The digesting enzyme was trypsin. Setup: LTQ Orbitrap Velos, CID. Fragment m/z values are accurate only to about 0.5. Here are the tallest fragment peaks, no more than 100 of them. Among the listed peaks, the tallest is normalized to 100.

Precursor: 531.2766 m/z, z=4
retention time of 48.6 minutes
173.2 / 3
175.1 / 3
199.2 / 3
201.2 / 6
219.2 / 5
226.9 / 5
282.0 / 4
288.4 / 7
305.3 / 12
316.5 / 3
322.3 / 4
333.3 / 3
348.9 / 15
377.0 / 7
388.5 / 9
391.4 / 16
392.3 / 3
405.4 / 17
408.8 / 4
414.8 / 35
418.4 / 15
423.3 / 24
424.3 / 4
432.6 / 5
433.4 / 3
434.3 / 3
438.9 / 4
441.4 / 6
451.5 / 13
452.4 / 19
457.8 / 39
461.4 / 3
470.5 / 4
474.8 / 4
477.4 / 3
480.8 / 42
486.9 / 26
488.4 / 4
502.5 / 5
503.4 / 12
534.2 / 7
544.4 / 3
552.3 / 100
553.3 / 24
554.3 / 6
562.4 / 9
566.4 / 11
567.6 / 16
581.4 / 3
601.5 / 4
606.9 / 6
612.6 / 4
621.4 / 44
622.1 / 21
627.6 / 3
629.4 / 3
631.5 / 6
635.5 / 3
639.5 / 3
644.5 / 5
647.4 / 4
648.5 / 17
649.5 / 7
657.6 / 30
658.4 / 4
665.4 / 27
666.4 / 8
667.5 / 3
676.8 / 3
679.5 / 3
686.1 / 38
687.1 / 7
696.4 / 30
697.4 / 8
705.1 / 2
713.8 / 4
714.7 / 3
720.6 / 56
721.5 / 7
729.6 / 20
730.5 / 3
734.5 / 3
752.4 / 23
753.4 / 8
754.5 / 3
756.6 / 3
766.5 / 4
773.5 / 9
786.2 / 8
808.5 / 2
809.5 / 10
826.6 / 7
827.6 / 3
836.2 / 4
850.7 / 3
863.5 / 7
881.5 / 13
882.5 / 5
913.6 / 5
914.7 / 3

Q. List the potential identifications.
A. (itraq8)-M(ox)EDIK(itraq8)ESIETM(ox)R
Certainty: near certain, 99%
Also possible: none close

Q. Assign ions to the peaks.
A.
  552.3 y4
  720.6 b7-H2O²⁺
  621.4 b5²⁺
  686.1 b6²⁺
  657.6 y8²⁺
  696.4 b3
  665.4 y5
  553.3 y4 iso1
  423.3 y3
  752.4 y6
  729.6 b7²⁺
  452.4 b1
  648.5 y8-H2O²⁺
  405.4 y3-H2O or b4²⁺
  348.9 b3²⁺
  881.5 y7
  305.3 y2-NH3
  809.5 b4
  697.4 b3 iso1
  666.4 y5 iso1
  753.4 y6 iso1
  882.5 y7 iso1
  647.4 y5-H2O
  581.4 b2
  175.1 y1

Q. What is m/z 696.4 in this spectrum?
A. That peak, m/z 696.4, is b3: the first 3 residues (MED), charge 1+.

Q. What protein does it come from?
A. Transmembrane emp24 domain-containing protein 1 (Tmed1, Q5BK85, Rattus norvegicus), residues 151 to 162 (not unique: other genes encoding it, 1).

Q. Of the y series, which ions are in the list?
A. y1, y3, y4, y5, y6, y7 and y8.

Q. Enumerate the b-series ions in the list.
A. b1, b2, b3, b4, b5, b6 and b7.